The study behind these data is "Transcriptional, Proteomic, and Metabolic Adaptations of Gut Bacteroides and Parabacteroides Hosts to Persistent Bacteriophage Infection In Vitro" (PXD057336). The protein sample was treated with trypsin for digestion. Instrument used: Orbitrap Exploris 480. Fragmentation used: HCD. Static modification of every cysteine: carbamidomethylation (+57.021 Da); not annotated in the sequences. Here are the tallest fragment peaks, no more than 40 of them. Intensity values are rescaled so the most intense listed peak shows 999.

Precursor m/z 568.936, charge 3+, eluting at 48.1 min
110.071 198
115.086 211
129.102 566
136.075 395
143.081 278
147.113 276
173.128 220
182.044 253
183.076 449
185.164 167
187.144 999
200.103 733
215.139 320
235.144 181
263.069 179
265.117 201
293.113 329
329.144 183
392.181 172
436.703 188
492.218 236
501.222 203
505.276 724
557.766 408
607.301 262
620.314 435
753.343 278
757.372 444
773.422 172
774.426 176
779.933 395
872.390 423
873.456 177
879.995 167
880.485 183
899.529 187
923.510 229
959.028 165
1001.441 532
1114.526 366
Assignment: AQEYVIEDHGQYPR (99%)
Share of listed intensity explained: 47%
Neutral mass: 1703.786 Da
Residues whose order the peaks leave open: A1-Q2, G10-R14
Peak annotations: Imm-H = 110.071, Imm-Y = 136.075, b_2-NH3 = 183.076, b_2 = 200.103, internal EY-CO = 265.117, internal EY = 293.113, b_3 = 329.144, internal EYV = 392.181, y_7++ = 436.703, y_8++ = 501.222, y_9++ = 557.766, y_10++ = 607.301, y_5 = 620.314, y_6 = 757.372, y_7 = 872.390, y_8 = 1001.441, y_9 = 1114.526